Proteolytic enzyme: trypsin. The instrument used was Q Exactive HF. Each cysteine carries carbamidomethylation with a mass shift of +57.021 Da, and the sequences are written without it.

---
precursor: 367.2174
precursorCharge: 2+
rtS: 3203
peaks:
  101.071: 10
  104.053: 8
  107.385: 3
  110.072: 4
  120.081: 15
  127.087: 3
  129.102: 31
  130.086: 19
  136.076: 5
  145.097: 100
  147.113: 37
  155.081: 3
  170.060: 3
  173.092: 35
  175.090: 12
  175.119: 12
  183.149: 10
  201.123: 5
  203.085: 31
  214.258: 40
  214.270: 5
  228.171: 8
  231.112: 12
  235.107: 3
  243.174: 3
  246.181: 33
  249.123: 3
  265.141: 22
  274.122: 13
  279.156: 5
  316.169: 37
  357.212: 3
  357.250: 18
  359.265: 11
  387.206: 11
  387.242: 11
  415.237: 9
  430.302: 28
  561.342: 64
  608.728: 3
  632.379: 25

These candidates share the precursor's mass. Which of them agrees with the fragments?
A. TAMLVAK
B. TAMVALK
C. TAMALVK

Candidate C. The b and y ions that match come to 5 for A, 5 for B and 7 for C.

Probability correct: 0.99
Interpreted peaks: {"104.05": "immonium M", "129.10": "y1-H2O", "130.09": "y1-NH3", "145.10": "a2", "147.11": "y1", "155.08": "b2-H2O", "173.09": "b2", "175.09": "int AM-CO", "203.09": "int AM", "228.17": "y2-H2O", "246.18": "y2", "274.12": "int AMA", "316.17": "int MAL", "359.27": "y3", "387.21": "int AMAL", "415.24": "int MALV", "430.30": "y4", "561.34": "y5", "632.38": "y6"}